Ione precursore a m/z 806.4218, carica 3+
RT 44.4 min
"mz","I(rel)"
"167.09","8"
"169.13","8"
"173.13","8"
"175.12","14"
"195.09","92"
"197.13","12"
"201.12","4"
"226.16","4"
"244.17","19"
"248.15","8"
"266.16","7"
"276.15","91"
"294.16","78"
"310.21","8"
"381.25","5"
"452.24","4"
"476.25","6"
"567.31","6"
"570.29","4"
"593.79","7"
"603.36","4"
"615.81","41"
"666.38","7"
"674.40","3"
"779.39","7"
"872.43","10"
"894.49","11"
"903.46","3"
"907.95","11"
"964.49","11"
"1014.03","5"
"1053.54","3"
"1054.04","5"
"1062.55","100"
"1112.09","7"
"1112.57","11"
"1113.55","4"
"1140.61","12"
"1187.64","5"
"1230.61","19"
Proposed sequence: HGVPVLAGEVIDTPEAAREATER 99%
Molecular formula: C103H169N31O36
Monoisotopic mass: 2416.2347 Da
Matched intensity: 87%
Protein: Succinate--CoA ligase [ADP-forming] subunit beta (sucC, A0ABY6IA98)
Location: 15-37
Taxon: Streptomyces peucetius
Fragment ions:
| m/z | ion |
|---|---|
| 175.12 | y1 |
| 476.25 | y4 |
| 903.46 | y8 |
| 452.24 | y8^2+ |
| 1230.61 | y11 |
| 615.81 | y11^2+ |
| 872.43 | y16^2+ |
| 907.95 | y17^2+ |
| 964.49 | y18^2+ |
| 1014.03 | y19^2+ |
| 1062.55 | y20^2+ |
| 1112.09 | y21^2+ |
| 1140.61 | y22^2+ |
| 195.09 | b2 |
| 294.16 | b3 |
| 603.36 | b6 |
| 674.40 | b7 |
| 1187.64 | b12 |
| 1053.54 | y20-H2O^2+ |
| 1054.04 | y20-NH3^2+ |
| 276.15 | b3-H2O |
| 1113.55 | b22-NH3^2+ |
| 167.09 | a2 |
| 266.16 | a3 |
| 169.13 | int(VP-CO) |
| 197.13 | int(VP) |
| 310.21 | int(PVL) |
| 381.25 | int(PVLA) |
| 567.31 | int(PVLAGE) |

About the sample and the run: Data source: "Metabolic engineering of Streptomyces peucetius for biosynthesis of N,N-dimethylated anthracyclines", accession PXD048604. The sample was obtained from Streptomyces peucetius subsp. caesius. Proteins were digested with trypsin. Mass spectrometer: Q Exactive HF. Fragmentation method: HCD.